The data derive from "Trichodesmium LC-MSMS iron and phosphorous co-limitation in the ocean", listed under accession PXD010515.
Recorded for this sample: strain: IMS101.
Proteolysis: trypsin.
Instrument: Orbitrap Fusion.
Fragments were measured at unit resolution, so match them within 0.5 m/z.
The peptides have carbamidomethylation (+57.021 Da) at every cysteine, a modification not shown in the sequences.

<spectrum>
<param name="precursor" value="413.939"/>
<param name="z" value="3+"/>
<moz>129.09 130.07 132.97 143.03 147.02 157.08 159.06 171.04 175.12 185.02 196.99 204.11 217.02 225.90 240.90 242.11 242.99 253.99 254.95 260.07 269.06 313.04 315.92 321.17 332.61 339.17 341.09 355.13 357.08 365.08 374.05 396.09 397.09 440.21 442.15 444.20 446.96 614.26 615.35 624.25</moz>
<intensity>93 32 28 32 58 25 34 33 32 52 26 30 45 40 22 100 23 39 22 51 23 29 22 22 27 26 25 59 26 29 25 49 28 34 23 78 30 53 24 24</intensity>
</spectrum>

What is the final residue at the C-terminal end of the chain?
K (lysine).

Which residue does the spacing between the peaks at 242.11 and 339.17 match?
The observed gap, 97.06, agrees with the residue mass of proline (P), 97.05.

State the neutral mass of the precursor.
Subtract 1.00728 from the m/z and multiply the result by 3: 1238.795 Da.

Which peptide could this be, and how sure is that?
LKPSSLGLALIK (99%)

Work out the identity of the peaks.
y(1) (147.02); y(2) (260.07); y(4) (444.20); y(6) (614.26); b(2) (242.11); b(3) (339.17); y(3)-H2O (355.13); y(9)-H2O++ (442.15); b(3)-H2O (321.17); y(6) isotope (615.35)

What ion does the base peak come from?
Ion: b(2). m/z: 242.11. Corresponds to the first 2 residues (LK), charge 1+.

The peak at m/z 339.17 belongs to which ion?
At m/z 339.17: b(3), corresponding to the first 3 residues (LKP), charge 1+.